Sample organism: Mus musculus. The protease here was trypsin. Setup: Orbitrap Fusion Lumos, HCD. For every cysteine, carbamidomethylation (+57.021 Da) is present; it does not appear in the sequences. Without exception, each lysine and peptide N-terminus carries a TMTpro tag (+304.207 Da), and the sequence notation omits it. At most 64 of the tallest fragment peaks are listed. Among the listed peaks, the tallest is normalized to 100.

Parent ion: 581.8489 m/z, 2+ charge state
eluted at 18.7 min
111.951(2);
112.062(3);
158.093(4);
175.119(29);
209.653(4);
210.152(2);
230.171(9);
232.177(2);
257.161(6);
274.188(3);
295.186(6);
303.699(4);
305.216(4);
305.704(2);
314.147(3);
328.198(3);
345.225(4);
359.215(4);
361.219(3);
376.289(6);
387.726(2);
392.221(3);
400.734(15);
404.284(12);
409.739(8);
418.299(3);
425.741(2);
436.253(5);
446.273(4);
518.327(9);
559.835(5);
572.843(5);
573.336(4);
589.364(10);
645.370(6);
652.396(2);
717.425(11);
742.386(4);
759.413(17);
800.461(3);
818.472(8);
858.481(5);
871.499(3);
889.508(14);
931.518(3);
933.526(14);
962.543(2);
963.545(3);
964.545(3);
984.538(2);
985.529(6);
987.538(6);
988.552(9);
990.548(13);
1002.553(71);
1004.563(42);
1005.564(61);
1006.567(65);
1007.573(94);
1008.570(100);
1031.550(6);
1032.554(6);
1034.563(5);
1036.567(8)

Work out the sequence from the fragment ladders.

Precursor m/z 581.8489, charge 2+, neutral mass 1161.683 Da.

Start at 19.018 (water plus a proton) and follow the y series from the C-terminus:
y1 175.119: +156.101 = R
y2 274.188: +99.069 = V
y3 345.225: +71.037 = A
y4 446.273: +101.048 = T
y6 645.370: +199.097 = perhaps A + Q (order unknown)
y7 759.413: +114.043 = N
Mass difference, last y ion to MH+: 403.28 = V with the terminal +304.21

Stepping through the b ions from the N-terminus, beginning from a proton (1.007):
b1 404.284: +403.277 = V with the terminal +304.21
b2 518.327: +114.043 = N
b3 589.364: +71.037 = A
b4 717.425: +128.061 = Q
b5 818.472: +101.047 = T
b6 889.508: +71.036 = A
Taking water and the last b ion from MH+ leaves 255.17 = perhaps R + V (order unknown)

We match the spectrum to VNAQTAVR, calculated mass 1161.679 Da.

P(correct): 99%
Marked peaks:
- y1, 175.119
- y2, 274.188
- y3, 345.225
- y4, 446.273
- y6, 645.370
- y7, 759.413
- b1, 404.284
- b2, 518.327
- b3, 589.364
- b4, 717.425
- b5, 818.472
- b6, 889.508
- y1-NH3, 158.093
- y2-NH3, 257.161
- y3-NH3, 328.198
- y7-NH3, 742.386
- b5-H2O, 800.461
- b6-H2O, 871.499
- a1, 376.289
- prec-H2O++, 572.843
- prec-NH3++, 573.336
- int(NAQ), 314.147
- tag ion, 305.216